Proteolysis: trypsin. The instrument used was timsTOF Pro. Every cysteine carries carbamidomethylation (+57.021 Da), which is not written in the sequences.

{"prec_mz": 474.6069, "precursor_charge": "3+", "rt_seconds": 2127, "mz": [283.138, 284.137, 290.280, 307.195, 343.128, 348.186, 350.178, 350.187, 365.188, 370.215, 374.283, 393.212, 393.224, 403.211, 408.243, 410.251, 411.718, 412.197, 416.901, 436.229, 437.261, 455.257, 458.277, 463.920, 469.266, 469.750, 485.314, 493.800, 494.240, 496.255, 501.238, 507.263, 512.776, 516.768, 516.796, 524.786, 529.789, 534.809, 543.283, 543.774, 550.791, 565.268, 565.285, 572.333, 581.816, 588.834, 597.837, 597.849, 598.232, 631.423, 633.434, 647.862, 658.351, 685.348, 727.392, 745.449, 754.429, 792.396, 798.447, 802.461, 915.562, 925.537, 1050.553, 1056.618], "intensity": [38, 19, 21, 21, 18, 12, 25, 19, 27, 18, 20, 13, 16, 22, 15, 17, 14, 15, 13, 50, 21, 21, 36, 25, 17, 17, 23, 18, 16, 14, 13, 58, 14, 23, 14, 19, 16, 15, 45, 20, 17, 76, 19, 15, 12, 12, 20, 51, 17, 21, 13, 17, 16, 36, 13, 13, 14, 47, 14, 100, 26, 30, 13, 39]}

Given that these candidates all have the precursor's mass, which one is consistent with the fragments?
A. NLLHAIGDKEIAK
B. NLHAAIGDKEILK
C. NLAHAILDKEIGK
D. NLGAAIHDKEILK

Answer B: NLHAAIGDKEILK.

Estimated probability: 99%
Explained peaks:
ion	m/z
y5-NH3^2	307.20
b3	365.19
y7-NH3^2	393.22
b4	436.23
y8^2	458.28
y9^2	493.80
b5	507.26
b10-NH3^2	516.77
b11^2	581.82
y11-H2O^2	588.83
y11^2	597.85
y6	745.45
b8	792.40
y7	802.46
y8	915.56